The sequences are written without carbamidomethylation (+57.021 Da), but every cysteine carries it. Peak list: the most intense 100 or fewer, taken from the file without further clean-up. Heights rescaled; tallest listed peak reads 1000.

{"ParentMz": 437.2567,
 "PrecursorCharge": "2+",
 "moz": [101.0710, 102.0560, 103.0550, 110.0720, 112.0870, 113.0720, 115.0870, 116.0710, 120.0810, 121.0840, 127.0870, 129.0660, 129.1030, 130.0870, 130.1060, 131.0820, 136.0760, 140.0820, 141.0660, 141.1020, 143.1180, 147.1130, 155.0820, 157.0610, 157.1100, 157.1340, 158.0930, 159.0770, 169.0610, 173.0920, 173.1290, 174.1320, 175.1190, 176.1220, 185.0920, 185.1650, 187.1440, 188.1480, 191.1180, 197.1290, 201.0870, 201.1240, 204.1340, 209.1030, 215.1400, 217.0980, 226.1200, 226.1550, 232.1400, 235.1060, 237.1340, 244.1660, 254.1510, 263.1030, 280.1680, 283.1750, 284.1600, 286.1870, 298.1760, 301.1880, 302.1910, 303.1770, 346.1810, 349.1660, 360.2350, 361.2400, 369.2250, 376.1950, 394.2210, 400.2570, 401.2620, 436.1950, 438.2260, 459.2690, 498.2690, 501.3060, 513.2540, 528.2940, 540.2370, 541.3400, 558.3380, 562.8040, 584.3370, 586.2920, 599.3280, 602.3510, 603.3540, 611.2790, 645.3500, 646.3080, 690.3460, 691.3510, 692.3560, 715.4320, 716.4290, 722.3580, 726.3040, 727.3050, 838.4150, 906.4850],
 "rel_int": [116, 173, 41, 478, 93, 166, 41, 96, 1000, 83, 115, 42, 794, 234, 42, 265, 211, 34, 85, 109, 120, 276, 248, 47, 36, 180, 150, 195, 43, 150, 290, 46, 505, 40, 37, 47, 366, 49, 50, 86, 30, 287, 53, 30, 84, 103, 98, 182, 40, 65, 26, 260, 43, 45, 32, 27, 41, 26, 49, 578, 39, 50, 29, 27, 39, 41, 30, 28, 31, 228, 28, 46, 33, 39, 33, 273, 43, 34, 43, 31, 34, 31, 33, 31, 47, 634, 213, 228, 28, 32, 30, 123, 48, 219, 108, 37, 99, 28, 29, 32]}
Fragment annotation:
m/z 129.1030: y1-18
m/z 130.0870: y1-17
m/z 130.1060: y1-18 M+1
m/z 131.0820: a2
m/z 141.0660: b2-18
m/z 147.1130: y1
m/z 159.0770: b2
m/z 226.1550: y2-18
m/z 244.1660: y2
m/z 254.1510: b3-18
m/z 283.1750: y3-18
m/z 284.1600: y3-17
m/z 301.1880: y3
m/z 302.1910: y3 M+1
m/z 400.2570: y4
m/z 401.2620: y4 M+1
m/z 501.3060: y5
m/z 584.3370: y6-18
m/z 602.3510: y6
m/z 603.3540: y6 M+1
m/z 715.4320: y7
m/z 716.4290: y7 M+1
Likeliest peptide: GTITTVGPK 0.99
Error: +2.4 ppm
Bonds covered: 7 of 8
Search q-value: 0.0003
Protein's organism: Neurospora crassa
Measured neutral mass: 872.499 Da

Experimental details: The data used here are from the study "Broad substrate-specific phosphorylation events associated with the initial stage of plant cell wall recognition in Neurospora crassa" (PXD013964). Sampled organism(s): Neurospora crassa. Sample details: strain: FGSC 2489; genotype: wild type; medium: Vogel's salts, pre-grown on 2% sucrose; treatment: D-galacturonic acid + L-rhamnose; dose: 1 mM each; time: 2 minute. Digestion of the proteins employed trypsin. The peptides were measured on Q Exactive.